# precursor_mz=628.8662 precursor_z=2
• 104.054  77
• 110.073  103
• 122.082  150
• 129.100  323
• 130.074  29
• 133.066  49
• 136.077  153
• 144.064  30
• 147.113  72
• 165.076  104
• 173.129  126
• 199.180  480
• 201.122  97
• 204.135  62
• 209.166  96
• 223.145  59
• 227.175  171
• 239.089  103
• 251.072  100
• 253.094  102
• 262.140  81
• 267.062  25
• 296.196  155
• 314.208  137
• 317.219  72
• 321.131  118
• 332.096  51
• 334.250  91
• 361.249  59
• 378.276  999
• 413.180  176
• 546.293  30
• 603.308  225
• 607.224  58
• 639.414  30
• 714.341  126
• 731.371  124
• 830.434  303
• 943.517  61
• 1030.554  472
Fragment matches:
mz,ion
199.180,a2
1030.554,y10
830.434,y8
603.308,y6
227.175,b2
296.196,b3-H2O
314.208,b3
714.341,y7-NH3
173.129,internal-IS-CO
731.371,y7
201.122,internal-IS
209.166,b2-H2O
147.113,y1
317.219,y3
204.135,y2
943.517,y9
546.293,y5
Sequences that fit: {"IISIVQGNDLGK": "99%"}
PTMs: none | Calculated mass: 1255.7136 Da | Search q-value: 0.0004 | Precursor neutral mass: 1255.718 Da

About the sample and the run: Species sampled: Paramecium tetraurelia. Experimental condition: material: whole-cell extract; time: beginning of sexual cycle (meiosis); medium: WGP medium, then starved; extract: anti-FLAG immunoprecipitate. Protease used: trypsin. Instrument for these spectra: Q Exactive.